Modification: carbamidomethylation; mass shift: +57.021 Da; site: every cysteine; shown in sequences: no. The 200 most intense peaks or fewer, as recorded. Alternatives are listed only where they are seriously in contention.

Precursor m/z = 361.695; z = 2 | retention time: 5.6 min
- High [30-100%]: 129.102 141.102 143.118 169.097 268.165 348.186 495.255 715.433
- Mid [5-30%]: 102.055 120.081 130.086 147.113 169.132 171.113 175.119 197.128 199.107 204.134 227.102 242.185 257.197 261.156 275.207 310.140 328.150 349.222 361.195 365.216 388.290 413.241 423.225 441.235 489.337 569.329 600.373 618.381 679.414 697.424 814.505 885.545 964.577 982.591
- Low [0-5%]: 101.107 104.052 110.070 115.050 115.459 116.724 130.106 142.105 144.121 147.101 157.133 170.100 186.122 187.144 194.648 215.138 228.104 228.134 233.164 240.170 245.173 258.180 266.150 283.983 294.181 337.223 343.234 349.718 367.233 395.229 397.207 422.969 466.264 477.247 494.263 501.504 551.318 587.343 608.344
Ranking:
- GGLFSGGK - almost certain, 99%
Chemical formula: C32H51N9O10
Theoretical neutral mass: 721.3759 Da
Order taken from the database: none
Annotated peaks: 147.113 (y1) | 204.134 (y2) | 261.156 (y3) | 348.186 (y4) | 495.255 (y5) | 608.344 (y6) | 115.050 (b2) | 228.134 (b3) | 129.102 (y1-18) | 130.086 (y1-17) | 186.122 (y2-18) | 477.247 (y5-18) | 101.107 (imm K) | 120.081 (imm F) | 130.106 (y1-18 13C)
Likely co-fragmented peptide: VPAVPETLKK, charge 3, m/z 361.23; its peaks: 197.128 (b2) | 268.165 (b3) | 275.207 (y2) | 367.233 (b4) | 388.290 (y3) | 489.337 (y4) | 618.381 (y5) | 715.433 (y6) | 814.505 (y7) | 982.591 (y9)

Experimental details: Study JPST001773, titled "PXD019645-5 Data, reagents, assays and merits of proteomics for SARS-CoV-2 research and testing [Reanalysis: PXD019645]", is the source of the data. Enzyme: trypsin. Acquired on Orbitrap Fusion Lumos.